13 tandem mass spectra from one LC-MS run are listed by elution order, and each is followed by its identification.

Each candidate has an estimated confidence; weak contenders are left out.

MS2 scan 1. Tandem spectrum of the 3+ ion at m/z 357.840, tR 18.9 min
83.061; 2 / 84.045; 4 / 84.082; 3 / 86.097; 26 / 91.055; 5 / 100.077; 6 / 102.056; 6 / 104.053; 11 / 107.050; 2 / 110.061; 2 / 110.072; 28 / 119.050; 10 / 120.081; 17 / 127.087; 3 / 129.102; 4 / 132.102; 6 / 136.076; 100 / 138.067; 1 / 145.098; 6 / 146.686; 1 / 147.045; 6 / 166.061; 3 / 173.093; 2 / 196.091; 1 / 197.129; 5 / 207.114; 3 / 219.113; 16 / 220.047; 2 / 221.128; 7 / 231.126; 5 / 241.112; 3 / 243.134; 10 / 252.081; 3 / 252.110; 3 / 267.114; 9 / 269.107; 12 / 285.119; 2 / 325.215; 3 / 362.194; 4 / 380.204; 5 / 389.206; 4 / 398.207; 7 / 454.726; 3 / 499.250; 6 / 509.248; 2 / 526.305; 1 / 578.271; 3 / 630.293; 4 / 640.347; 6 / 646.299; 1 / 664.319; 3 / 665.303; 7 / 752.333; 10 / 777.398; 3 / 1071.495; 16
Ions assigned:
136.08: imm. Y
110.07: imm. H
86.10: imm. L/I
269.11: int(MH)
104.05: imm. M
243.13: y2-H2O
267.11: a2
398.21: y3
132.10: y1
640.35: y5
102.06: imm. E
380.20: y6-H2O²⁺
84.05: imm. E-H2O
389.21: y6²⁺
777.40: y6
454.73: y7²⁺
252.11: int(HN)
84.08: imm. K-NH3
241.11: int(MH-CO)
509.25: int(NKHE)
526.31: y4
Possible sequences:
1. YMHNKHEL: almost certain
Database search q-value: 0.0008
Protein: E3 ubiquitin-protein ligase MIB2 (MIB2, Q96AX9)
Protein's organism: Homo sapiens
Neutral mass: 1070.498 Da
Order not fixed by the main ion series: H6-E7

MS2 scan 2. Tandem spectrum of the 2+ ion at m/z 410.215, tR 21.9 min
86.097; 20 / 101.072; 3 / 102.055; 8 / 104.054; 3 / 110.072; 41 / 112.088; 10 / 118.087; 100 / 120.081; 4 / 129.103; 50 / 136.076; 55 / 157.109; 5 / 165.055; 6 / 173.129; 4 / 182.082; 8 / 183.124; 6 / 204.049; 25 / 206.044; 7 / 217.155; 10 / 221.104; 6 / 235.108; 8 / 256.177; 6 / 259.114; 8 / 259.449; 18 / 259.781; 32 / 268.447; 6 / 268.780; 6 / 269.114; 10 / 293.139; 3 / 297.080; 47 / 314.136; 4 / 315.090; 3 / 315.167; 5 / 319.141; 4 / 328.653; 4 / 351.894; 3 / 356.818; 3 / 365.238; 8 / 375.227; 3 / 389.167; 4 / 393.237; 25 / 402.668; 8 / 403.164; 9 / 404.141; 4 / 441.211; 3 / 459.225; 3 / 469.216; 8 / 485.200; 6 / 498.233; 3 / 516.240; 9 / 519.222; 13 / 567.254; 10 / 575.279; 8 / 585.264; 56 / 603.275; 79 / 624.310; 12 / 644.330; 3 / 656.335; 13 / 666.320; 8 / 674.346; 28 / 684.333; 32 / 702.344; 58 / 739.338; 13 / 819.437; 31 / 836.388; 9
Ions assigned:
118.09: y1
603.28: b7
702.34: b8
585.26: b7-H2O
684.33: b8-H2O
674.35: a8
217.16: y2
516.24: b6
575.28: a7
315.17: b3
459.23: b5
293.14: b7-H2O²⁺
498.23: b6-H2O
441.21: b5-H2O
Possible sequences:
1. KADGSGSVV: almost certain
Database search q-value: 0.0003
Protein: Prolow-density lipoprotein receptor-related protein 1 (LRP1, Q07954)
Protein's organism: Homo sapiens
Neutral mass: 818.415 Da
Order not fixed by the main ion series: K1-D3, G4-S5

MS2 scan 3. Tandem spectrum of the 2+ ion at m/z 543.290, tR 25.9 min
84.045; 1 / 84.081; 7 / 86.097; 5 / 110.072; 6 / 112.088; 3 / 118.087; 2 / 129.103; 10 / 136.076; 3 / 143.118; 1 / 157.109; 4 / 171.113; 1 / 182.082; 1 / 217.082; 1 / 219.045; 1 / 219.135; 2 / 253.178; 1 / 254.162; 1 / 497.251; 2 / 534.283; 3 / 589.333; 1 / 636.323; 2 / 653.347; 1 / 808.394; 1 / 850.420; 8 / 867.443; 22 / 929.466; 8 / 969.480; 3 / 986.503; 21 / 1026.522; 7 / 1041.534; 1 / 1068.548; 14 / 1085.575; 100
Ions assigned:
1085.58: p
867.44: b7
929.47: y8
850.42: b7-NH3
534.28: p-H2O²⁺
112.09: imm. R-NH3
219.14: y2
497.25: b4
636.32: b5-NH3
118.09: y1
589.33: y5
254.16: b2
84.05: imm. E-H2O
653.35: b5
Possible sequences:
1. RPNERVDTV: almost certain
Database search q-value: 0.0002
Protein: Histone-lysine N-methyltransferase NSD3 (NSD3, Q9BZ95)
Protein's organism: Homo sapiens
Neutral mass: 1084.565 Da
Order not fixed by the main ion series: N3-E4, V6-D7

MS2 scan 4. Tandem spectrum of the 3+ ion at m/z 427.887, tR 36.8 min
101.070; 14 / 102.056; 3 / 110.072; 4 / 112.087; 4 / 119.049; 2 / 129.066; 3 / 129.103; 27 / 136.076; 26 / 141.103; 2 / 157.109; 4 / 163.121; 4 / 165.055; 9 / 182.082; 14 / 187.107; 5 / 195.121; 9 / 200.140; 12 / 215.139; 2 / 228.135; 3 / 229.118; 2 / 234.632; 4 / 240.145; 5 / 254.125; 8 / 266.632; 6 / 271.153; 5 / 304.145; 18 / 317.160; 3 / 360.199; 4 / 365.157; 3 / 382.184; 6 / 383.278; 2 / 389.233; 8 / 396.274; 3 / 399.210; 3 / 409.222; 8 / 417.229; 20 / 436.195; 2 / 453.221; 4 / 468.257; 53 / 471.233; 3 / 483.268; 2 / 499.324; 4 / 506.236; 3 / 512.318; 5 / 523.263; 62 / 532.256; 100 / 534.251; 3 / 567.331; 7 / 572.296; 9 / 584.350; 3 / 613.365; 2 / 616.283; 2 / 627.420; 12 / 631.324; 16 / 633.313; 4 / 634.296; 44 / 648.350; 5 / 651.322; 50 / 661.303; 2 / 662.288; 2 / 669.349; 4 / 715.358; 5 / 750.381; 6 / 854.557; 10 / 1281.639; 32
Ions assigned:
532.26: b4
523.26: y4
468.26: b4-CH4SO
651.32: y5
634.30: y5-NH3
1281.64: p
136.08: imm. Y
417.23: b3
304.15: b2
631.32: b5
101.07: imm. Q
182.08: y1
200.14: int(VQ-CO)
389.23: a3
409.22: y3
266.63: b4²⁺
271.15: int(NR)
240.15: b2-CH4SO
112.09: imm. R-NH3
228.14: int(VQ)
399.21: int(QNR)
506.24: y4-NH3
229.12: int(ID)
Possible sequences:
1. RM(+15.99)IDVQNRAY: almost certain
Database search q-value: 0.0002
Protein: GDP-L-fucose synthase (GFUS, Q13630)
Protein's organism: Homo sapiens
Neutral mass: 1280.639 Da
Order not fixed by the main ion series: R1-M2, R8-A9
Probably co-isolated: RIIETPPHRY [z=3] - b3 383.28, b4 512.32, y4 572.30, b5 613.37, y5 669.35

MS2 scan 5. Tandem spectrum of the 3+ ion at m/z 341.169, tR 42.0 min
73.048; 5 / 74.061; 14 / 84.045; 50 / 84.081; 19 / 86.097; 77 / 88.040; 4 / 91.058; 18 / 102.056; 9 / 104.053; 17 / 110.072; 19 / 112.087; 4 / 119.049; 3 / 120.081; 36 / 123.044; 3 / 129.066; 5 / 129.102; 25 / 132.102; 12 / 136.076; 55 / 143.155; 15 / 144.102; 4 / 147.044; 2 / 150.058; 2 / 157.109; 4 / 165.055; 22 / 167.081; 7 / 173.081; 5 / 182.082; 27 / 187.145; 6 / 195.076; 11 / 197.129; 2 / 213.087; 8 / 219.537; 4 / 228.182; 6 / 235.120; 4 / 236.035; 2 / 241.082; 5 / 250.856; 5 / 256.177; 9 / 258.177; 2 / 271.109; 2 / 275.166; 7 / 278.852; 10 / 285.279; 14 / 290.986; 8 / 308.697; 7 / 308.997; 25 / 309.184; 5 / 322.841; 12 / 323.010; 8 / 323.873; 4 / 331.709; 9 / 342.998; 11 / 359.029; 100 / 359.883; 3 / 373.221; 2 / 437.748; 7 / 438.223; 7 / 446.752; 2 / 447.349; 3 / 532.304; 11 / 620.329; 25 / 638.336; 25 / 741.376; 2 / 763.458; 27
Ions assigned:
86.10: imm. L/I
136.08: imm. Y
182.08: y1
620.33: b6-H2O
638.34: b6
110.07: imm. H
104.05: imm. M
438.22: b4
112.09: imm. R-NH3
Possible sequences:
1. RSHGLSMAY: highly likely
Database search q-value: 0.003
Protein: Integrator complex subunit 6 (INTS6, Q9UL03)
Protein's organism: Homo sapiens
Neutral mass: 1020.485 Da
Order not fixed by the main ion series: R1-G4, L5-S6, M7-A8

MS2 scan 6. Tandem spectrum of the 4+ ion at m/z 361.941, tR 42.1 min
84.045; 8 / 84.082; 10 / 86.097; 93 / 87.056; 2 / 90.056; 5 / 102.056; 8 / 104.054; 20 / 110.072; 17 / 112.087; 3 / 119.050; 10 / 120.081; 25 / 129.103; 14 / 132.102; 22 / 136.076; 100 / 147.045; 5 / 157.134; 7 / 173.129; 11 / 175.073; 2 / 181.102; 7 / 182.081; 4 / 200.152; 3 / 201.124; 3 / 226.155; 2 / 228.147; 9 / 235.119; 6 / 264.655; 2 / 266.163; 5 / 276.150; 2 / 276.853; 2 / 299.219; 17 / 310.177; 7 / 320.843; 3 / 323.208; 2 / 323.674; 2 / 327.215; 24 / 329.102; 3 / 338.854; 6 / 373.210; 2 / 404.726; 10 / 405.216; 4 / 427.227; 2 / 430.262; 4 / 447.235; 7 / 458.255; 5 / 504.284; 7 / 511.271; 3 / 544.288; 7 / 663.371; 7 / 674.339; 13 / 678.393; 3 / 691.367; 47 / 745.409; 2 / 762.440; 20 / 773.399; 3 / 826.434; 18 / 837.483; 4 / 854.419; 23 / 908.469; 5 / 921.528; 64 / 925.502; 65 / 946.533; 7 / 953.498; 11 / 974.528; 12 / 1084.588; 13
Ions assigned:
136.08: imm. Y
86.10: imm. L/I
327.22: b3
104.05: imm. M
110.07: imm. H
299.22: a3
84.08: imm. K-NH3
228.15: b2
102.06: imm. E
84.05: imm. E-H2O
544.29: y4
310.18: y2
447.24: y3
458.26: b4
182.08: y1
430.26: a4
200.15: a2
112.09: imm. R-NH3
87.06: imm. N
Possible sequences:
1. RAVMESINPHKY: almost certain
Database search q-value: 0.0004
Protein: Elongator complex protein 1 (ELP1, O95163)
Protein's organism: Homo sapiens
Neutral mass: 1443.735 Da
Order not fixed by the main ion series: R1-A2, E5-N8

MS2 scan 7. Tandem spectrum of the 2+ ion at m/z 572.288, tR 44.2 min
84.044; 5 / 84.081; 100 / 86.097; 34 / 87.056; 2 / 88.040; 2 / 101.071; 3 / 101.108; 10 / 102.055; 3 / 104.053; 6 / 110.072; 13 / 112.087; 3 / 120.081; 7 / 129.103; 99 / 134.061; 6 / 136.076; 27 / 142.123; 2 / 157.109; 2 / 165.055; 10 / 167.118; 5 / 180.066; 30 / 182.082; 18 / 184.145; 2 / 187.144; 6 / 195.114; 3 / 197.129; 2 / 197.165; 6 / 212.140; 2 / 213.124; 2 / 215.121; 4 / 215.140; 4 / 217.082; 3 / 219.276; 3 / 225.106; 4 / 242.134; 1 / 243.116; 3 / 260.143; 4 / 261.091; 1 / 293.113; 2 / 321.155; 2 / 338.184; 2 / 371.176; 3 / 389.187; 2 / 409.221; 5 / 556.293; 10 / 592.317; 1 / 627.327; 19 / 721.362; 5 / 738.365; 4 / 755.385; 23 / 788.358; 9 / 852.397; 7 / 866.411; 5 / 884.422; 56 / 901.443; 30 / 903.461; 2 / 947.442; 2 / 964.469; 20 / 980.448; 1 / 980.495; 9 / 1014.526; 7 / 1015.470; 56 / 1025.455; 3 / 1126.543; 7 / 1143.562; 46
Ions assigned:
84.08: imm. K-NH3
884.42: y7
1015.47: y8
1143.56: p
136.08: imm. Y
755.39: y6
627.33: y5
182.08: y1
101.11: a1
556.29: y4
120.08: imm. F
104.05: imm. M
84.04: imm. E-H2O
866.41: y7-H2O
409.22: y3
260.14: b2
738.37: y6-NH3
102.06: imm. E
243.12: b2-NH3
371.18: b3-H2O
112.09: imm. R-NH3
101.07: imm. Q
338.18: y2
321.16: y2-NH3
389.19: b3
242.13: b2-H2O
Possible sequences:
1. KMEQAFARY: almost certain
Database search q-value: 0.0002
Protein: Interferon regulatory factor 9 (IRF9, Q00978)
Protein's organism: Homo sapiens
Neutral mass: 1142.561 Da
Order not fixed by the main ion series: none

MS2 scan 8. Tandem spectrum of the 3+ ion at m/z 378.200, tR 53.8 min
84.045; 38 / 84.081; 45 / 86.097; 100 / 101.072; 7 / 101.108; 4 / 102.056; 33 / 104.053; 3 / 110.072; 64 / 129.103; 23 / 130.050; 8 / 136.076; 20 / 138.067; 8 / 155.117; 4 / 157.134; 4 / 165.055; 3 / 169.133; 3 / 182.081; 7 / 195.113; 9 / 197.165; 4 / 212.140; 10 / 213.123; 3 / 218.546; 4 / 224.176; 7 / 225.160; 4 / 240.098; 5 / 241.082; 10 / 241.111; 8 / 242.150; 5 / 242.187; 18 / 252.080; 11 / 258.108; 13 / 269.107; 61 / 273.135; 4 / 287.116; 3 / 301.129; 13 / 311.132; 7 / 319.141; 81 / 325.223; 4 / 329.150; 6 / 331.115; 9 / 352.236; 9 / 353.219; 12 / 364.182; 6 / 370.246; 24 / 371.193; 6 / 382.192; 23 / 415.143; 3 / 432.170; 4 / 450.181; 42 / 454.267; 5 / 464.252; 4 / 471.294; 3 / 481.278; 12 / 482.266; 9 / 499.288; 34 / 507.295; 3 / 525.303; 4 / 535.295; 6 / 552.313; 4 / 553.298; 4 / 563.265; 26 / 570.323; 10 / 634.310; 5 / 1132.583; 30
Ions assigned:
86.10: imm. L/I
319.14: y2
110.07: imm. H
269.11: int(MH)
84.08: imm. K-NH3
450.18: y3
84.05: imm. E-H2O
499.29: b4
102.06: imm. E
1132.58: p
563.27: y4
370.25: b3
382.19: int(LMH)
136.08: imm. Y
242.19: b2
301.13: y2-H2O
258.11: int(QE)
481.28: b4-H2O
353.22: b3-NH3
570.32: b5
352.24: b3-H2O
482.27: b4-NH3
241.11: int(MH-CO)
101.07: imm. Q
182.08: y1
224.18: b2-H2O
371.19: int(LQE)
242.15: int(LQ)
240.10: int(QE-H2O)
552.31: b5-H2O
553.30: b5-NH3
225.16: b2-NH3
101.11: a1
432.17: y3-H2O
471.29: a4
104.05: imm. M
Possible sequences:
1. KLQEALMHY: almost certain
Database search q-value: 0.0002
Protein: UDP-N-acetylglucosamine--peptide N-acetylglucosaminyltransferase 110 kDa subunit (OGT, O15294)
Protein's organism: Homo sapiens
Neutral mass: 1131.578 Da
Order not fixed by the main ion series: K1-L2

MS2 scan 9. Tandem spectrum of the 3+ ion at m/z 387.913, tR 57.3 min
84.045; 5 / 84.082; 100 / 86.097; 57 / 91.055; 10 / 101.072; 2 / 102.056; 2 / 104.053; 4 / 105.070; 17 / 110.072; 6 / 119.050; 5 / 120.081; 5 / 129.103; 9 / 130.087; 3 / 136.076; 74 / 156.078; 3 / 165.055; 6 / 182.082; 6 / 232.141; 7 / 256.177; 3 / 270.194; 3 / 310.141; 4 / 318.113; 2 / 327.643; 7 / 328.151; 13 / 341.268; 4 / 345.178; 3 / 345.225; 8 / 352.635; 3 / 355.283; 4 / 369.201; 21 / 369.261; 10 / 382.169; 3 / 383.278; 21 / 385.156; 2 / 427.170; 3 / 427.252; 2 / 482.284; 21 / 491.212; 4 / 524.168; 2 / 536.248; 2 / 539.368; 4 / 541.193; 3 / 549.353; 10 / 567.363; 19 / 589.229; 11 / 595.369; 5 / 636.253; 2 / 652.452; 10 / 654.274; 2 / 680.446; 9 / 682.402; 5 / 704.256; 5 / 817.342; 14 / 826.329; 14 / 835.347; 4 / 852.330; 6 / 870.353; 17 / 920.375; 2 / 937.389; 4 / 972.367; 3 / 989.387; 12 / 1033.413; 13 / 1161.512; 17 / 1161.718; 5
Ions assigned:
86.10: imm. L/I
369.20: y3
383.28: b3
482.28: y4
567.36: b5
549.35: b5-H2O
652.45: a6
680.45: b6
110.07: imm. H
595.37: y5
1161.72: p
682.40: y6
355.28: a3
539.37: a5
270.19: b2
156.08: y1
Possible sequences:
1. RLLPSLIGRH: almost certain
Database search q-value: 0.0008
Protein: Ribosomal L1 domain-containing protein 1 (RSL1D1, O76021)
Protein's organism: Homo sapiens
Neutral mass: 1160.717 Da
Order not fixed by the main ion series: R1-L2, G8-R9

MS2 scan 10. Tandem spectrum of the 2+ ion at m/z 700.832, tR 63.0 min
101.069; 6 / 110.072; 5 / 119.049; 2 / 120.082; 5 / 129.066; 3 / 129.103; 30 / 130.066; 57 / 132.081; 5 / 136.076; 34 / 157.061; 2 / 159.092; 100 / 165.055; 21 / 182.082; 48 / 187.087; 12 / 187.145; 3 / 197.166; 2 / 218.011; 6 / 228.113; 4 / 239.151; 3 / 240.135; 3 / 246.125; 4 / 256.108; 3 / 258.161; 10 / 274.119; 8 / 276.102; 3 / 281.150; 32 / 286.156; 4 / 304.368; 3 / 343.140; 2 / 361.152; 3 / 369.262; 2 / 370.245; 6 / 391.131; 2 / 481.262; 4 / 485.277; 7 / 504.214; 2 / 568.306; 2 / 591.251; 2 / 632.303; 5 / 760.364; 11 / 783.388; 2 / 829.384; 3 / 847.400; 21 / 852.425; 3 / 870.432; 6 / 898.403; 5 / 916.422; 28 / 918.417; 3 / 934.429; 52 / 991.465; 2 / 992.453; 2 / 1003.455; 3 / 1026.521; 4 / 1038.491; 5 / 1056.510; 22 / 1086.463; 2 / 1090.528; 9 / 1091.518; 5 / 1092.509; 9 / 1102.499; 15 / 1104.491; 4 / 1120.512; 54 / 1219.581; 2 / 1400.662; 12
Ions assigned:
159.09: imm. W
1120.51: b9
934.43: b8
182.08: y1
136.08: imm. Y
281.15: y2
916.42: b8-H2O
1056.51: b9-CH4SO
847.40: b7
1102.50: b9-H2O
1400.66: p
760.36: b6
258.16: int(WV-CO)
274.12: int(SW)
485.28: b4
370.25: b3
870.43: b8-CH4SO
632.30: b5
246.13: int(SW-CO)
286.16: int(WV)
276.10: int(M(+15.99)Q)
256.11: int(SW-H2O)
829.38: b7-H2O
361.15: int(SSW)
239.15: b2-H2O
240.14: b2-NH3
1219.58: b10
504.21: int(QLDM(+15.99))
391.13: int(DM(+15.99)Q)
343.14: int(SSW-H2O)
568.31: b5-CH4SO
Possible sequences:
1. KQLDM(+15.99)QSSWVY: almost certain
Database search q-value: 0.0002
Protein: Zinc finger CCCH domain-containing protein 14 (ZC3H14, Q6PJT7)
Protein's organism: Homo sapiens
Neutral mass: 1399.649 Da
Order not fixed by the main ion series: K1-L3

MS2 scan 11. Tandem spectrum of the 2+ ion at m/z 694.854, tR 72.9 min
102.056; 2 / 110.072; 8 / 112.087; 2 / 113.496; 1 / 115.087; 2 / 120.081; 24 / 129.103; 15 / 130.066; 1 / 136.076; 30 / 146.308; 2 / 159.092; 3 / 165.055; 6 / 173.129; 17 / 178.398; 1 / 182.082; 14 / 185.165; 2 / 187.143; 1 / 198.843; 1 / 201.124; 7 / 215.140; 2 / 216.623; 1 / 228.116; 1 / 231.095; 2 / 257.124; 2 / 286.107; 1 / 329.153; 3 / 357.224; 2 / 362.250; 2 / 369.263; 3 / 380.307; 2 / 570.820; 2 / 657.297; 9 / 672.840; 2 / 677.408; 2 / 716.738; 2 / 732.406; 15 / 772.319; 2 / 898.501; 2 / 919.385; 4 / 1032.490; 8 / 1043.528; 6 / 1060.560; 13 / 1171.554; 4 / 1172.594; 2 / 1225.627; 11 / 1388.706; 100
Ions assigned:
1388.71: p
136.08: imm. Y
120.08: imm. F
173.13: a2
732.41: b6
182.08: y1
1060.56: b9
657.30: y5
1032.49: y8
201.12: b2
1043.53: b9-NH3
1171.55: y9-NH3
919.39: y7
329.15: y2
369.26: int(VRL)
772.32: y6
357.22: b3
112.09: imm. R-NH3
Possible sequences:
1. TVRLFDRGDFY: almost certain
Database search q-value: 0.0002
Protein: DNA mismatch repair protein Msh2 (MSH2, P43246)
Protein's organism: Homo sapiens
Neutral mass: 1387.693 Da
Order not fixed by the main ion series: T1-V2, R7-D9

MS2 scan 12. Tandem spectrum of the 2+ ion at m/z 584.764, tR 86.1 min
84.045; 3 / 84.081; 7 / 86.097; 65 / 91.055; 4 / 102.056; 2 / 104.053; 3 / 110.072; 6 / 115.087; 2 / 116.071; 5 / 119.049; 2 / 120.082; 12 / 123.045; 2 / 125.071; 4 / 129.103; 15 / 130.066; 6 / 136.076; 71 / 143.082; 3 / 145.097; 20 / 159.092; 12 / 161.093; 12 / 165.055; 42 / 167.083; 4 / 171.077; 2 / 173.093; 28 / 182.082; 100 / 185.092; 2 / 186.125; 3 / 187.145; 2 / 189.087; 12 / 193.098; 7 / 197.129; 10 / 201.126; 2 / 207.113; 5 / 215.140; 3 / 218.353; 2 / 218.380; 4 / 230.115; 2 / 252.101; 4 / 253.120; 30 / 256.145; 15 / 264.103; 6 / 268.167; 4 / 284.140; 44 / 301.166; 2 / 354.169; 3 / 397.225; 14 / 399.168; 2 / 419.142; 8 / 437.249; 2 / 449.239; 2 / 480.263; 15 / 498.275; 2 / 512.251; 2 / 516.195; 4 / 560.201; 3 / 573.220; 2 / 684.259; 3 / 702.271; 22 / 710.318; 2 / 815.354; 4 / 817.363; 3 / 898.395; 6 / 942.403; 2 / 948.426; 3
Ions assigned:
182.08: y1
136.08: imm. Y
86.10: imm. L/I
284.14: int(PW)
253.12: y2
173.09: int(TA)
702.27: b6
145.10: int(TA-CO)
256.15: int(PW-CO)
397.23: int(PWL)
189.09: b2
161.09: a2
159.09: imm. W
197.13: int(LT-H2O)
419.14: b4
898.40: b8-H2O
516.20: b5
815.35: b7
684.26: b6-H2O
215.14: int(LT)
354.17: y3
399.17: int(DPW)
512.25: int(DPWL)
498.28: int(PWLT)
171.08: b2-H2O
449.24: y4-H2O
187.15: int(LT-CO)
Possible sequences:
1. TSDDPWLTAY: almost certain
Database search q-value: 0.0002
Protein: Phospholipase A-2-activating protein (PLAA, Q9Y263)
Protein's organism: Homo sapiens
Neutral mass: 1167.513 Da
Order not fixed by the main ion series: T1-S2

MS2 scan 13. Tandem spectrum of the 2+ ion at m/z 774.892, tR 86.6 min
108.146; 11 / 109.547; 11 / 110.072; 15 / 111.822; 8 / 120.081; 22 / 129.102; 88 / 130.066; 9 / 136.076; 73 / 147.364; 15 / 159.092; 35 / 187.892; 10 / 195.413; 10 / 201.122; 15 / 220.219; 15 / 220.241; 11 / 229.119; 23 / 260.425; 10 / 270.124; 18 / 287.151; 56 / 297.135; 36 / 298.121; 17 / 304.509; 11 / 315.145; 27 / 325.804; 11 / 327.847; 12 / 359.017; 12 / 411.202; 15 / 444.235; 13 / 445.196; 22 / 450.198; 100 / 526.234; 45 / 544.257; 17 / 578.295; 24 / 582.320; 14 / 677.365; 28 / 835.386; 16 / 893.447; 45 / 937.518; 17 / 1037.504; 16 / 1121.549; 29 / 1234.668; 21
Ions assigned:
450.20: y4
136.08: imm. Y
287.15: a2
526.23: b4-NH3
893.45: y8
297.14: b2-H2O
159.09: imm. W
1121.55: y10
677.37: y6
315.15: b2
578.30: y5
229.12: int(ID)
445.20: int(DITD)
298.12: b2-NH3
411.20: b3-NH3
201.12: int(ID-CO)
Possible sequences:
1. QWIDITDVKPGNY: almost certain
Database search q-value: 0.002
Neutral mass: 1547.769 Da
Order not fixed by the main ion series: Q1-W2, D4-I5, T6-D7, P10-Y13

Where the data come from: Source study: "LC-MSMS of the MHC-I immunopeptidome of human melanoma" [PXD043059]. This one is from Homo sapiens. Experimental condition: extract: MHC class I immunoprecipitated peptides. Keep in mind that nobody digested this sample with a protease before measuring it. Acquisition instrument: orbitrap.